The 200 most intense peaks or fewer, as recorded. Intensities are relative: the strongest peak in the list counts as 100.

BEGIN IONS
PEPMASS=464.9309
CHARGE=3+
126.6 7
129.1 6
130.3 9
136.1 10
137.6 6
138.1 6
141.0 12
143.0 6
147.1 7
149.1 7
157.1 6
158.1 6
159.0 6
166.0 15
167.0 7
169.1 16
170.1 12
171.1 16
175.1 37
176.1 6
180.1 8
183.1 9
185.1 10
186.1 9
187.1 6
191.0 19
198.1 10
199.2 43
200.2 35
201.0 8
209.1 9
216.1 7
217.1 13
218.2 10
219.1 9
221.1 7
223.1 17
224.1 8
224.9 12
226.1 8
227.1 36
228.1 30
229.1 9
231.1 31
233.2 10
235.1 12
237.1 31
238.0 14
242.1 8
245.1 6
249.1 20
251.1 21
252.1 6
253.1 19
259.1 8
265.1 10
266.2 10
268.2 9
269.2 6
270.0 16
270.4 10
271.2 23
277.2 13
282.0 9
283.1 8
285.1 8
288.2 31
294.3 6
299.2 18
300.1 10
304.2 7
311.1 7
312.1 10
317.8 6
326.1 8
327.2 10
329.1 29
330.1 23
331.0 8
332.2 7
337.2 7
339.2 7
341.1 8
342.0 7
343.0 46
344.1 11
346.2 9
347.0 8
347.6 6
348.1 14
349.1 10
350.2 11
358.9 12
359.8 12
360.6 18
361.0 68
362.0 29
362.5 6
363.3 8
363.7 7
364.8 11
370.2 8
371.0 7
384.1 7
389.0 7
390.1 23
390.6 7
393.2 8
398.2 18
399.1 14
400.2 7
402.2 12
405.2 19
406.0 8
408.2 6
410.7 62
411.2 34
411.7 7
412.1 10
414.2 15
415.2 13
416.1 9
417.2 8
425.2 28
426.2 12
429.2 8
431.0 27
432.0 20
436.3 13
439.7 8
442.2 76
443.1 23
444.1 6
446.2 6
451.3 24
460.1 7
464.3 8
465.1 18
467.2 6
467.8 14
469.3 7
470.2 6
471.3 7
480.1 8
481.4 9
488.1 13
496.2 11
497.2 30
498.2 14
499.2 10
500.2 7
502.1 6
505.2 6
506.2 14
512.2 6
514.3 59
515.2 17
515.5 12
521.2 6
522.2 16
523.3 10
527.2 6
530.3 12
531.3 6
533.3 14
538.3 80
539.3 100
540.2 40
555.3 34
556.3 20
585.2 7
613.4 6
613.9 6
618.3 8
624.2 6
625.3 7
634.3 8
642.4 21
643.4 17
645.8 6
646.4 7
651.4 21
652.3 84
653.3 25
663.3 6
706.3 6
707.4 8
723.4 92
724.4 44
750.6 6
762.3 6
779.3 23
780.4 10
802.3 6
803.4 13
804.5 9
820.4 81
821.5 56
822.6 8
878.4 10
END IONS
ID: QSMLLPAINHLR
Conf.: 0.99
Formula: C61H105N19O16S
Theoretical neutral mass: 1391.7707 Da
Precursor mass error: +0.1 ppm
Matched intensity: 26%
Bonds covered: 9 of 11
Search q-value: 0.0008
Protein match: ATP phosphoribosyltransferase (hisG, Q118Q1)
Species: Trichodesmium erythraeum
Measured neutral mass: 1391.771 Da
Residues whose order the peaks leave open: Q1-S2, M3-L4
Explained peaks: y(1) = 175.1, b(2) = 216.1, y(2)-NH3 = 271.2, y(2) = 288.2, b(3)-H2O = 329.1, y(7)(2+) = 410.7, y(3) = 425.2, b(4)-H2O = 442.2, b(4)-H2O 13C = 443.1, b(4) = 460.1, y(4) = 539.3, y(4) 13C = 540.2, b(5)-H2O = 555.3, y(5)-H2O = 634.3, y(5) = 652.3, y(5) 13C = 653.3, y(6) = 723.4, y(6) 13C = 724.4, y(7) = 820.4

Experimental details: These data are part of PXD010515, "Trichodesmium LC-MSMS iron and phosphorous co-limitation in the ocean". Sample from Trichodesmium erythraeum IMS101. Sample conditions: strain: IMS101. For digestion, trypsin was used. Instrument: Orbitrap Fusion. Fragment m/z values are accurate only to about 0.5.